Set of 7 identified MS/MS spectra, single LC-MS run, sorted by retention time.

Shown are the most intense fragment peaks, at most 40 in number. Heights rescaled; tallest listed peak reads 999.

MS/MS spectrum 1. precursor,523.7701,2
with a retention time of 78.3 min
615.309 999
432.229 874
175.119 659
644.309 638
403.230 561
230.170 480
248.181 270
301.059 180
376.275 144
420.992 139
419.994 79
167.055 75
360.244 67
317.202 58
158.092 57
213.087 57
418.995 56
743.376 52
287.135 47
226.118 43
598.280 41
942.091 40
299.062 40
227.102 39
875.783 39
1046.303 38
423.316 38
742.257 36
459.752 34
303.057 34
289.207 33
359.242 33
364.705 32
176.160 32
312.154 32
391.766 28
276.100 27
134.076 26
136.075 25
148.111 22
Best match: [TMT6plex]-SDPDVER
P(correct): 0.95
PTMs: a TMT 6/10/11-plex tag on the N-terminus
Elemental formula: C40[13C]4H72N11[15N]O17
Mass error: +1.3 ppm
Explained peaks: 158.092: y1-NH3, 175.119: y1, 213.087: internal DP, 230.170: whole tag, 287.135: y2-NH3, 289.207: a1, 312.154: internal PDV, 317.202: b1, 403.230: y3, 432.229: b2, 598.280: y5-NH3, 615.309: y5, 644.309: b4, 743.376: b5

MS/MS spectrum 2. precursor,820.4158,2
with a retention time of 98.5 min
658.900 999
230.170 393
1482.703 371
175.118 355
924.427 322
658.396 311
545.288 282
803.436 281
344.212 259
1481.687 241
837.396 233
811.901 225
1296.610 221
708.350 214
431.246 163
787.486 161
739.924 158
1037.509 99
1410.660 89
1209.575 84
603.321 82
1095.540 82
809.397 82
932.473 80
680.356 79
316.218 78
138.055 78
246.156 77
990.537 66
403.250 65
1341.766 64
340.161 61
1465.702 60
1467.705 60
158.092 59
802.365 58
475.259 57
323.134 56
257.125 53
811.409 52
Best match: [TMT6plex]-NSNYESIQQTAR
P(correct): 0.99
PTMs: a TMT 6/10/11-plex tag on the N-terminus
Elemental formula: C65[13C]4H111N20[15N]O25
Mass error: +0.4 ppm
Explained peaks: 158.092: y1-NH3, 175.118: y1, 230.170: whole tag, 246.156: y2, 257.125: internal QQ, 316.218: a1, 344.212: b1, 403.250: a2, 431.246: b2, 475.259: y4, 545.288: b3, 603.321: y5, 680.356: a4, 708.350: b4, 803.436: y7, 809.397: a5, 811.409: p-H2O++, 811.901: p-NH3++, 837.396: b5, 924.427: b6, 932.473: y8, 1037.509: b7, 1095.540: y9, 1209.575: y10, 1296.610: y11, 1465.702: b11

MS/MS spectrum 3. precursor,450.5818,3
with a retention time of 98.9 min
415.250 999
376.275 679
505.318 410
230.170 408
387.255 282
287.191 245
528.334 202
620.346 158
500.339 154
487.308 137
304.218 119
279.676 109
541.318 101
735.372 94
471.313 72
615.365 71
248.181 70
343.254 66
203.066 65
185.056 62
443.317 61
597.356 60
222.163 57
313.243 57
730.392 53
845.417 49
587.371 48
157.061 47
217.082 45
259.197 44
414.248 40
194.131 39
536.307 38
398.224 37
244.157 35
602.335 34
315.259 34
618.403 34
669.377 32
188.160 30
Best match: [TMT6plex]-GQLSDDEK[TMT6plex]
P(correct): 0.99
PTMs: a TMT 6/10/11-plex tag on the N-terminus and a TMT 6/10/11-plex tag on K8
Elemental formula: C51[13C]8H98N12[15N]2O21
Mass error: -0.3 ppm
Explained peaks: 185.056: internal SD-H2O, 203.066: internal SD, 230.170: whole tag, 244.157: y2-H2O++, 259.197: a1, 287.191: b1, 376.275: y1, 387.255: a2, 398.224: b2-NH3, 415.250: b2, 487.308: y2-H2O, 500.339: a3, 505.318: y2, 528.334: b3, 587.371: a4, 597.356: b4-H2O, 602.335: y3-H2O, 615.365: b4, 620.346: y3, 730.392: b5, 735.372: y4, 845.417: b6

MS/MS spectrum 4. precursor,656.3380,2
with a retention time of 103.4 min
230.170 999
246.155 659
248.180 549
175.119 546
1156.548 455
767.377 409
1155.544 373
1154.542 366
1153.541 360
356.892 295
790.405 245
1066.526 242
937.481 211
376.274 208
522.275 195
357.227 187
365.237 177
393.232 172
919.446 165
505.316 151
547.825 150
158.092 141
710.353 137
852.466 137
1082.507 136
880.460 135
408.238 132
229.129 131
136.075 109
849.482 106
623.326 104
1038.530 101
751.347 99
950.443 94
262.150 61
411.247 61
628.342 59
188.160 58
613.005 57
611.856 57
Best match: [TMT6plex]-YETSGIGEAR
P(correct): 0.99
PTMs: a TMT 6/10/11-plex tag on the N-terminus
Elemental formula: C53[13C]4H91N14[15N]O20
Mass error: -4.2 ppm
Explained peaks: 136.075: immonium Y, 158.092: y1-NH3, 175.119: y1, 229.129: y2-NH3, 230.170: whole tag, 246.155: y2, 365.237: a1, 393.232: b1, 522.275: b2, 623.326: b3, 710.353: b4, 767.377: b5, 790.405: y8, 852.466: a6, 880.460: b6, 919.446: y9, 937.481: b7, 1038.530: a8, 1066.526: b8

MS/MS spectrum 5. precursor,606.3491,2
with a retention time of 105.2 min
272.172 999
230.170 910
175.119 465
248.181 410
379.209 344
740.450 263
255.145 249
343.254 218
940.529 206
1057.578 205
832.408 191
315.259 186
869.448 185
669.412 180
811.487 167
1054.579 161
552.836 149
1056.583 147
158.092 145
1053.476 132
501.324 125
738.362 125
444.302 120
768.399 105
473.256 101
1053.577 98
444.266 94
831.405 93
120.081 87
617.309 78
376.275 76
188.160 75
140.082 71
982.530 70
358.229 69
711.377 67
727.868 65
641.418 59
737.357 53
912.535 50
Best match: [TMT6plex]-LTGPAAAEPR
P(correct): 0.99
PTMs: a TMT 6/10/11-plex tag on the N-terminus
Elemental formula: C50[13C]4H91N14[15N]O16
Mass error: -3.0 ppm
Explained peaks: 158.092: y1-NH3, 175.119: y1, 230.170: whole tag, 255.145: y2-NH3, 272.172: y2, 315.259: a1, 343.254: b1, 444.302: b2, 501.324: b3, 641.418: a5, 669.412: b5, 711.377: y7, 740.450: b6, 768.399: y8, 811.487: b7, 869.448: y9, 912.535: a8, 940.529: b8

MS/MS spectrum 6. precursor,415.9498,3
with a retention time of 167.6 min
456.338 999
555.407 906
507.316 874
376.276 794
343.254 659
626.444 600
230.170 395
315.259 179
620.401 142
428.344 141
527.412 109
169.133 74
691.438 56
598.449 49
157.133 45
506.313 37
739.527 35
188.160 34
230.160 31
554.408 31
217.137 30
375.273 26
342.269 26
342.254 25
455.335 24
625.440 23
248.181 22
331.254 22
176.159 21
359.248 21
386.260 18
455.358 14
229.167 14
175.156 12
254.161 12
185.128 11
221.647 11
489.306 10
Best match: [TMT6plex]-LIVALMK[TMT6plex]
P(correct): 0.90
Next best: [TMT6plex]-ILVAIMK[TMT6plex] (prob. 0.05)
The sequence fits with Ile and with Leu.
PTMs: a TMT 6/10/11-plex tag on the N-terminus and a TMT 6/10/11-plex tag on K7
Elemental formula: C53[13C]8H110N10[15N]2O12S
Mass error: -1.6 ppm
Explained peaks, assuming the first: 157.133: internal AL-CO, 185.128: internal AL, 230.170: whole tag, 254.161: y2++, 315.259: a1, 343.254: b1, 359.248: y1-NH3, 376.276: y1, 428.344: a2, 456.338: b2, 489.306: y2-H2O, 507.316: y2, 527.412: a3, 555.407: b3, 598.449: a4, 620.401: y3, 626.444: b4, 691.438: y4, 739.527: b5

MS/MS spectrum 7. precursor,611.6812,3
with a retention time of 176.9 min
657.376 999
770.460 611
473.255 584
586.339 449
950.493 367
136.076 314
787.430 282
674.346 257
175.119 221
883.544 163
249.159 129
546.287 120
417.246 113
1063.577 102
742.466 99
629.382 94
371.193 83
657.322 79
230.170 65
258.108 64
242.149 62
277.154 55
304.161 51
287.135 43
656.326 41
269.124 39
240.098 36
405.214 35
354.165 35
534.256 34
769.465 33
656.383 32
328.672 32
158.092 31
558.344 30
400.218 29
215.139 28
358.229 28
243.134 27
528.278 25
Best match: [TMT6plex]-AGDIALLYLQEIER
P(correct): 0.99
PTMs: a TMT 6/10/11-plex tag on the N-terminus
Elemental formula: C80[13C]4H138N19[15N]O25
Mass error: -1.6 ppm
Explained peaks: 136.076: immonium Y, 158.092: y1-NH3, 175.119: y1, 215.139: internal EI-CO, 230.170: whole tag, 240.098: internal QE-H2O, 242.149: internal LQ, 243.134: internal EI, 249.159: internal LY-CO, 258.108: internal QE, 277.154: internal LY, 287.135: y2-NH3, 304.161: y2, 328.672: y5-H2O++, 358.229: b2, 371.193: internal LQE, 400.218: y3-NH3, 405.214: internal YLQ, 417.246: y3, 473.255: b3, 528.278: y4-H2O, 534.256: internal YLQE, 546.287: y4, 558.344: a4, 586.339: b4, 629.382: a5, 657.322: y5-NH3, 657.376: b5, 674.346: y5, 742.466: a6, 770.460: b6, 787.430: y6, 883.544: b7, 950.493: y7, 1063.577: y8

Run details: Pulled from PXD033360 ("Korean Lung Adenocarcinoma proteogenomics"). The sample was sourced from Homo sapiens. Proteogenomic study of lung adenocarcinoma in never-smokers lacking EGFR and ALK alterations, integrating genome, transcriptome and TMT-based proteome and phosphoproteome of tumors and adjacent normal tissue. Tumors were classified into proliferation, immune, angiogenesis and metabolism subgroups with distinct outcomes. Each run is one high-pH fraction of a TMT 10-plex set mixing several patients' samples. Sample conditions: material: lung tissue; clinical group: never-smoker lung adenocarcinoma without EGFR or ALK alteration; extract: tryptic peptides, high-pH reversed-phase fraction, global proteome; fraction: 18. Enzyme: trypsin. Instrument = Q Exactive; fragmentation = HCD.